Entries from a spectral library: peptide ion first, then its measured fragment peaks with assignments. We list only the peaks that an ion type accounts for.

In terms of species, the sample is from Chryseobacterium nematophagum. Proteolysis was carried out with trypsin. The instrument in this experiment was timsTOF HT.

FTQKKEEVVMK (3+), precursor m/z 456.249
278.158 14 y2
545.304 23 b9^2+
551.303 24 y9-NH3^2+
734.372 23 y6
844.463 11 y7-H2O
862.472 21 y7
990.573 30 y8
1118.625 12 y9
1201.659 20 y10-H2O
1219.677 100 y10
Estimated probability: 99%

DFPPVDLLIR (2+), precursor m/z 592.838
514.367 8 y4
629.392 8 y5
728.461 12 y6
825.519 71 y7
905.541 5 y8-NH3
922.574 100 y8
Estimated probability: 99%

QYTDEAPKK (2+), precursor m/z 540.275
275.208 9 y2
372.261 41 y3
443.300 23 y4
490.195 11 b4-H2O
554.328 12 y5-H2O
572.339 29 y5
619.236 23 b5-H2O
687.370 50 y6
690.275 34 b6-H2O
788.417 100 y7
915.421 9 b8-H2O
951.478 14 y8
Estimated probability: 99%